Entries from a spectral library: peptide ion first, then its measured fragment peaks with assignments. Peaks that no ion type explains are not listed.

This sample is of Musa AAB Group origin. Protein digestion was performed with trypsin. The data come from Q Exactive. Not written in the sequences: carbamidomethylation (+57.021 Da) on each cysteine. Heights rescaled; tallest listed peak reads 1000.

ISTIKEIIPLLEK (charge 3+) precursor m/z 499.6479
599.374 / 1000 <y5>
300.186 / 756 <y5++>
129.102 / 690 <y1-H2O>
173.128 / 511 <a2>
785.465 / 454 <b7>
672.385 / 238 <b6>
389.238 / 237 <y3>
130.068 / 233 <y2-NH3++>
201.124 / 192 <b2>
324.228 / 170 <internal IIP>
898.566 / 153 <b8>
276.152 / 147 <y2>
147.113 / 135 <y1>
258.141 / 127 <y2-H2O>
Estimated probability: 99%